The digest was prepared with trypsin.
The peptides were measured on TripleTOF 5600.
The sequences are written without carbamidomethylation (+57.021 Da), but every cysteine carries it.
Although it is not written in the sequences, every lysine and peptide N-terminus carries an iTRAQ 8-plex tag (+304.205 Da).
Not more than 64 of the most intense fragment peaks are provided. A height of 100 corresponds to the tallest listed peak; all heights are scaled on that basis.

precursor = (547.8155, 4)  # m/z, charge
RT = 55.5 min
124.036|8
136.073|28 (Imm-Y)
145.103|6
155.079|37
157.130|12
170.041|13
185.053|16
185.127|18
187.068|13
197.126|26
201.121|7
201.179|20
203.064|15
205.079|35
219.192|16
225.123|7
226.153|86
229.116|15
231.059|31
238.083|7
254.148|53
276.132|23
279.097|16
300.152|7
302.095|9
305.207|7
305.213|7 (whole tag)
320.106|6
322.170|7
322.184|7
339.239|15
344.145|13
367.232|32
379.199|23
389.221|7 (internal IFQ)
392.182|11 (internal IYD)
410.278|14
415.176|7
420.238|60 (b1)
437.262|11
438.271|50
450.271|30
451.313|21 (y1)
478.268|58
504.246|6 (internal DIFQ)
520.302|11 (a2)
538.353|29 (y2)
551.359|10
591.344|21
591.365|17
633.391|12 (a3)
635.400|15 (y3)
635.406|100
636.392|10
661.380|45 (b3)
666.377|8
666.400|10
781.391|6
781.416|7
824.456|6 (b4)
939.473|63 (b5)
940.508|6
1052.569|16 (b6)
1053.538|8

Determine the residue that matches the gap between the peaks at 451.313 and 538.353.
The gap amounts to 87.040; the matching residue is serine (S) at residue mass 87.032.

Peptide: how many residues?
Residues: 13.

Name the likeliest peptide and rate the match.
DQIYDIFQLLPSK (99%)

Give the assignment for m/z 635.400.
That peak, m/z 635.400, is y3: the last 3 residues (PSK), charge 1+.